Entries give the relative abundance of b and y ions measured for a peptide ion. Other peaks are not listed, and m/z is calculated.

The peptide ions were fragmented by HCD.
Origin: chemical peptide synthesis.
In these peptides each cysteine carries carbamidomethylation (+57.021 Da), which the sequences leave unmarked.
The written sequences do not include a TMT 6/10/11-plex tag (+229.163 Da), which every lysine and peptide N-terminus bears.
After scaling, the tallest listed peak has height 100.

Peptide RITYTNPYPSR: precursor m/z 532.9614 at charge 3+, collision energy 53
175.119  100% (y1), 180.106  2% (y3 2+)
193.639  35% (b1 2+), 250.181  3% (b2 2+)
262.151  14% (y2), 300.705  11% (b3 2+)
359.204  85% (y3), 382.237  7% (b4 2+)
386.271  22% (b1), 432.761  11% (b5 2+)
489.782  25% (b6 2+), 499.355  3% (b2)
522.267  19% (y4), 538.309  1% (b7 2+)
600.403  5% (b3), 619.320  25% (y5)
733.363  2% (y6), 763.466  3% (b4)
864.514  2% (b5), 978.557  5% (b6)

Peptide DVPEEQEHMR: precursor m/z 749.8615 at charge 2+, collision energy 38
175.119  32% (y1), 306.159  7% (y2)
345.197  100% (b1), 443.218  30% (y3)
444.266  54% (b2), 597.285  16% (b8 2+)
670.361  12% (b4), 700.320  15% (y5)
799.404  21% (b5), 829.362  12% (y6)
927.462  13% (b6), 1055.458  59% (y8)
1154.526  26% (y9)

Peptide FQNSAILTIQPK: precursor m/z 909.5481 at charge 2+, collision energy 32
376.276  8% (y1), 377.239  12% (b1)
473.328  100% (y2), 505.297  11% (b2)
601.387  19% (y3), 619.340  8% (b3)
706.372  10% (b4), 714.471  8% (y4)
777.409  25% (b5), 815.519  15% (y5)
890.493  31% (b6), 928.603  15% (y6)
1003.577  22% (b7), 1041.687  6% (y7)
1104.625  17% (b8), 1112.724  4% (y8)
1217.709  10% (b9), 1313.799  3% (y10)
1345.768  24% (b10), 1441.858  3% (y11)
1442.820  2% (b11)

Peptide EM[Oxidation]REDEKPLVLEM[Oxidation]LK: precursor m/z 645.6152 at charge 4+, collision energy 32
318.701  14% (y3 2+), 359.213  29% (b1)
376.276  100% (y1), 453.713  43% (b5 2+)
489.360  71% (y2), 534.957  14% (b9 3+)
567.980  57% (b10 3+), 605.674  71% (b11 3+)
636.395  43% (y3), 648.689  100% (b12 3+)
697.700  43% (b13 3+), 735.395  14% (b14 3+)
765.438  43% (y4), 837.517  29% (y10 2+)
851.466  29% (b10 2+)

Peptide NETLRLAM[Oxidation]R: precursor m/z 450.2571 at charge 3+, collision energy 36
175.119  79% (y1), 322.154  3% (y2)
344.213  38% (b1), 393.191  14% (y3)
422.248  75% (b5 2+), 438.758  8% (y7 2+)
473.256  100% (b2), 478.790  24% (b6 2+)
506.276  18% (y4), 514.309  67% (b7 2+)
574.303  94% (b3), 587.826  13% (b8 2+)
687.387  25% (b4), 843.489  2% (b5)
1027.610  3% (b7)

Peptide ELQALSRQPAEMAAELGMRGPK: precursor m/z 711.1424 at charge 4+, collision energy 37
359.213  40% (b1), 376.276  40% (y1)
473.328  40% (y2), 494.302  100% (y7 2+)
514.309  60% (b7 2+), 530.350  60% (y3)
578.338  20% (b8 2+), 600.355  40% (b3)
629.861  20% (y10 2+), 671.393  60% (b4)
695.381  40% (y11 2+), 726.904  40% (b11 2+)
784.477  40% (b5), 792.424  20% (b12 2+)
827.943  40% (b13 2+), 828.452  60% (y21 3+)
843.947  80% (y14 2+), 863.461  40% (b14 2+)
927.983  60% (b15 2+)

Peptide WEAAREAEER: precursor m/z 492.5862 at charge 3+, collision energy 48
175.119  100% (y1), 304.162  62% (y2)
416.250  29% (b1), 422.237  9% (b5 2+)
433.204  8% (y3), 466.233  9% (y8 2+)
486.759  9% (b6 2+), 504.241  20% (y4)
522.277  4% (b7 2+), 530.755  4% (y9 2+)
545.292  63% (b2), 586.799  5% (b8 2+)
616.329  28% (b3), 633.284  21% (y5)
651.320  2% (b9 2+), 687.366  11% (b4)

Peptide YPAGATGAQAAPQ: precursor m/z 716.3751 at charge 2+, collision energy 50
147.076  75% (y1), 244.129  100% (y2)
315.166  1% (y3), 393.234  64% (b1)
490.286  6% (b2), 561.323  21% (b3)
618.345  41% (b4), 689.382  15% (b5)
790.430  5% (b6), 847.451  9% (b7)
918.488  2% (b8)

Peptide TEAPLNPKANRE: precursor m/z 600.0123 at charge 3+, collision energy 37
148.060  1% (y1), 304.162  3% (y2)
331.218  11% (b1), 418.204  4% (y3)
460.260  40% (b2), 472.280  28% (y6 2+)
489.242  10% (y4), 529.301  9% (y7 2+)
531.298  100% (b3), 585.843  2% (y8 2+)
628.350  8% (b4), 634.370  37% (y9 2+)
655.398  14% (b8 2+), 669.888  35% (y10 2+)
690.916  9% (b9 2+), 734.409  17% (y11 2+)
741.434  27% (b5), 747.938  10% (b10 2+)
846.500  2% (y5), 855.477  22% (b6)
943.552  22% (y6), 1057.595  8% (y7)
1170.679  3% (y8), 1267.732  17% (y9)
1338.769  4% (y10), 1467.812  3% (y11)

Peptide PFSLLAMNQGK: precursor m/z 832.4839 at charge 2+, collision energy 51
327.223  5% (b1), 376.276  11% (y1)
433.297  21% (y2), 474.291  50% (b2)
561.323  100% (b3), 674.407  46% (b4)
675.399  12% (y4), 787.492  24% (b5)
806.439  2% (y5), 858.529  10% (b6)
877.476  3% (y6)

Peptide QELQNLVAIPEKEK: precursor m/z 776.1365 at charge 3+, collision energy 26
358.229  7% (b1), 376.276  10% (y1)
431.792  12% (y3 2+), 487.271  12% (b2)
505.318  5% (y2), 544.839  88% (y5 2+)
600.355  10% (b3), 601.381  21% (y6 2+)
636.900  16% (y7 2+), 686.434  11% (y8 2+)
728.414  10% (b4), 742.976  3% (y9 2+)
799.998  7% (y10 2+), 842.457  26% (b5)
862.576  3% (y3), 864.027  7% (y11 2+)
911.546  6% (b12 2+), 920.569  9% (y12 2+)
955.541  18% (b6), 976.067  10% (b13 2+)
985.090  9% (y13 2+), 991.619  3% (y4)
1054.609  12% (b7), 1088.672  100% (y5)
1125.646  30% (b8), 1201.756  8% (y6)
1238.731  20% (b9), 1272.793  10% (y7)
1371.861  2% (y8), 1464.826  2% (b11)

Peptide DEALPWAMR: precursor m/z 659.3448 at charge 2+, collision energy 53
175.119  46% (y1), 306.159  7% (y2)
345.197  54% (b1), 377.197  6% (y3)
474.240  100% (b2), 545.277  85% (b3)
563.276  2% (y4), 658.361  27% (b4)
660.329  5% (y5), 755.414  1% (b5)
973.492  1% (y8)